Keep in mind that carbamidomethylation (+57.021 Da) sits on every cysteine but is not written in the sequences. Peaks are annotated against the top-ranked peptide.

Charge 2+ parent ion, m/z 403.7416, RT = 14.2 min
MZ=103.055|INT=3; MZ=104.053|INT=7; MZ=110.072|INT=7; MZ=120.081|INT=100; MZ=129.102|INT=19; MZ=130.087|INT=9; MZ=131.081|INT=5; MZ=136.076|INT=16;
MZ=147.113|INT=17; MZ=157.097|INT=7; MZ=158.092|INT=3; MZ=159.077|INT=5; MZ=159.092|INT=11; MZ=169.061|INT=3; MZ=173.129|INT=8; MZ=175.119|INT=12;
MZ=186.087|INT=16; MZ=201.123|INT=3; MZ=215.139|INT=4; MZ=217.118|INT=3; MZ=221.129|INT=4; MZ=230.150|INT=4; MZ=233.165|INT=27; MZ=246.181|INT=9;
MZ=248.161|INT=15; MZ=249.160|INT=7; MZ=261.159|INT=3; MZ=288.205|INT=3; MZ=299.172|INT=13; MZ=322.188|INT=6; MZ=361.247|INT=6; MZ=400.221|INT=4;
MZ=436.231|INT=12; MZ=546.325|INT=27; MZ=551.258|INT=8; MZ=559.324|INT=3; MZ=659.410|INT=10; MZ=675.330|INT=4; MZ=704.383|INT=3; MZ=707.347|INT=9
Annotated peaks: 120.08 Imm-F, 129.10 y1-H2O, 130.09 y1-NH3, 147.11 y1, 158.09 int GQ-CO, 186.09 int GQ, 215.14 int IT, 230.15 y2-H2O, 233.17 a2, 248.16 y2, 261.16 b2, 299.17 int LGQ, 361.25 y3, 400.22 int GQIT, 546.33 y5, 559.32 b5, 659.41 y6
Sequence: FLGQITK (secure, 98%)
PTMs: none
Theoretical neutral mass: 805.4698 Da
Precursor mass error: -1.4 ppm
Bonds covered: 5 of 6
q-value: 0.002
Source protein: 6-phosphogluconate dehydrogenase, decarboxylating 1 (GND1, P38720)
Position in protein: 371-377
Precursor neutral mass: 805.469 Da
Residues whose order the peaks leave open: G3-Q4

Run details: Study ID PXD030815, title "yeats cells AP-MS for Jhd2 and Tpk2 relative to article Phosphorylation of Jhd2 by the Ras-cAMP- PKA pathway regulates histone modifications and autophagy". The specimen is from Saccharomyces cerevisiae. Conditions of this sample: material: affinity-purified protein complexes from cell lysate; medium: YPD rich medium; time: grown to OD600 1.0; extract: anti-FLAG or IgG bead affinity purification, on-bead trypsin digest. Protein digestion was performed with trypsin. The spectra come from Q Exactive HF, and fragmentation was by HCD.